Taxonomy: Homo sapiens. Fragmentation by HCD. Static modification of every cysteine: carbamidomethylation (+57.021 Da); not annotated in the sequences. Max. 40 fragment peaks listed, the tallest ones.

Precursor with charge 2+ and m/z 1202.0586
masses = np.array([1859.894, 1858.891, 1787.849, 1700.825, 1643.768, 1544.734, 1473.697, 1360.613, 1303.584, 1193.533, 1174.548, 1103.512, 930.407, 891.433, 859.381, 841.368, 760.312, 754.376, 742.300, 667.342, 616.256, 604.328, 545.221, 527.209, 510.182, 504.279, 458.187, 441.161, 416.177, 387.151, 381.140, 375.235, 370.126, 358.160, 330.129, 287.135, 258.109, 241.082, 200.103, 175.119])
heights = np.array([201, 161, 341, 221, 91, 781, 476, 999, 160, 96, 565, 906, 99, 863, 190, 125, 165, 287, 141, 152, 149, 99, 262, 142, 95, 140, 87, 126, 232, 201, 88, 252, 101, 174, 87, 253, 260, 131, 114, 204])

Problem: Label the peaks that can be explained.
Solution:
  175.119 y1
  200.103 AQ internal
  258.109 QE internal
  287.135 b3
  330.129 EEA internal
  375.235 y3
  387.151 QEE internal
  416.177 b4
  458.187 AQEE internal
  504.279 y4
  527.209 b5-H2O
  545.221 b5
  616.256 b6
  667.342 y5
  742.300 b8-H2O
  754.376 y6
  760.312 b8
  841.368 b9-H2O
  859.381 b9
  891.433 y7
  1103.512 y9
  1174.548 y10
  1193.533 prec-NH3(2+)
  1303.584 y11
  1360.613 y12
  1473.697 y13
  1544.734 y14
  1700.825 y16
  1787.849 y17
  1858.891 y18
  1859.894 y18 isotope

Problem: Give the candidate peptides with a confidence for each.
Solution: SAQEEASGVALGEAPDHSYESLR
Match probability: 99%